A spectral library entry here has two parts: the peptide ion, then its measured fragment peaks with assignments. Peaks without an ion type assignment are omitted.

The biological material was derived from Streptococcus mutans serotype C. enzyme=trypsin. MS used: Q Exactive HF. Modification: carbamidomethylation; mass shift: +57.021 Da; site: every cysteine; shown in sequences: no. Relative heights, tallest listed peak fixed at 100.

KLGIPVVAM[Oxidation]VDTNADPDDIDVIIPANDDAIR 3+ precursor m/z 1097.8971
m/z: 296.20; y: 2; id: b6-NH3++
m/z: 328.11; y: 14; id: int(DPD)
m/z: 328.19; y: 2; id: int(IDV)
m/z: 359.24; y: 8; id: y3
m/z: 384.30; y: 5; id: a4
m/z: 412.29; y: 13; id: b4
m/z: 436.22; y: 3; id: y8++
m/z: 441.20; y: 3; id: int(PDDI)
m/z: 443.14; y: 4; id: int(DPDD)
m/z: 474.27; y: 8; id: y4
m/z: 556.22; y: 19; id: int(PDDID)
m/z: 608.41; y: 5; id: b6
m/z: 655.29; y: 5; id: int(PDDIDV)
m/z: 703.33; y: 3; id: y6
m/z: 707.48; y: 10; id: b7
m/z: 774.38; y: 3; id: y7
m/z: 778.52; y: 3; id: b8
m/z: 854.39; y: 4; id: y8-NH3
m/z: 871.42; y: 100; id: y8
m/z: 984.51; y: 30; id: y9
m/z: 1024.61; y: 4; id: b10
m/z: 1139.65; y: 3; id: b11
m/z: 1196.66; y: 8; id: y11
m/z: 1311.69; y: 16; id: y12
m/z: 1354.73; y: 2; id: b13
m/z: 1424.77; y: 3; id: y13
m/z: 1425.77; y: 7; id: b14
m/z: 1476.80; y: 6; id: b15-CH4SO
m/z: 1523.78; y: 3; id: b15-NH3
m/z: 1540.80; y: 22; id: b15
m/z: 1751.89; y: 5; id: y16
m/z: 1752.89; y: 6; id: b17
Match probability: 0.99

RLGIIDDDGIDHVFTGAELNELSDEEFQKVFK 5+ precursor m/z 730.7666
m/z: 294.18; y: 59; id: y2
m/z: 412.30; y: 46; id: a4
m/z: 440.30; y: 100; id: b4
m/z: 553.38; y: 45; id: b5
m/z: 628.82; y: 24; id: y10++
m/z: 660.83; y: 68; id: b12++
m/z: 668.41; y: 18; id: b6
m/z: 685.36; y: 21; id: y11++
m/z: 710.37; y: 56; id: b13++
m/z: 783.43; y: 20; id: b7
m/z: 783.90; y: 22; id: b14++
m/z: 806.90; y: 43; id: y13++
m/z: 853.93; y: 24; id: b16-H2O++
m/z: 862.93; y: 45; id: b16++
m/z: 863.44; y: 55; id: y14++
m/z: 898.44; y: 81; id: b17++
m/z: 962.97; y: 69; id: b18++
m/z: 963.46; y: 83; id: y16++
m/z: 1054.56; y: 15; id: y8
m/z: 1183.58; y: 69; id: b11
m/z: 1256.62; y: 57; id: y10
m/z: 1320.65; y: 25; id: b12
Match probability: 0.99

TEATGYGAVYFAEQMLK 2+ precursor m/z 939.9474
m/z: 129.10; y: 66; id: y1-H2O
m/z: 136.08; y: 100; id: imm(Y)
m/z: 147.11; y: 12; id: y1
m/z: 203.10; y: 22; id: a2
m/z: 231.10; y: 67; id: b2
m/z: 278.11; y: 45; id: int(GYG)
m/z: 284.12; y: 15; id: b3-H2O
m/z: 302.14; y: 24; id: b3
m/z: 648.34; y: 15; id: y5
m/z: 719.38; y: 18; id: y6
m/z: 866.45; y: 41; id: y7
m/z: 1029.50; y: 84; id: y8
m/z: 1128.55; y: 19; id: y9
m/z: 1199.60; y: 16; id: y10
m/z: 1256.62; y: 65; id: y11
m/z: 1476.72; y: 18; id: y13
Match probability: 0.99

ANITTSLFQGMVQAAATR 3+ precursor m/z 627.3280
m/z: 158.09; y: 12; id: a2
m/z: 165.10; y: 10; id: y3-H2O++
m/z: 169.06; y: 12; id: b2-NH3
m/z: 173.09; y: 24; id: int(AT)
m/z: 175.12; y: 33; id: y1
m/z: 186.09; y: 72; id: b2
m/z: 200.14; y: 13; id: int(NI-CO)
m/z: 215.14; y: 8; id: int(IT)
m/z: 228.13; y: 35; id: int(NI)
m/z: 276.13; y: 12; id: int(FQ)
m/z: 276.17; y: 8; id: y2
m/z: 299.17; y: 11; id: b3
m/z: 300.17; y: 10; id: y6-H2O++
m/z: 347.20; y: 15; id: y3
m/z: 418.24; y: 45; id: y4
m/z: 489.28; y: 68; id: y5
m/z: 507.76; y: 8; id: y10-H2O++
m/z: 600.31; y: 12; id: y6-NH3
m/z: 617.34; y: 100; id: y6
m/z: 716.41; y: 59; id: y7
m/z: 847.44; y: 16; id: y8
m/z: 887.44; y: 9; id: y9-NH3
m/z: 904.47; y: 80; id: y9
m/z: 1015.50; y: 9; id: b10-H2O
m/z: 1016.49; y: 12; id: b10-NH3
m/z: 1032.52; y: 29; id: y10
m/z: 1033.53; y: 55; id: b10
Match probability: 0.99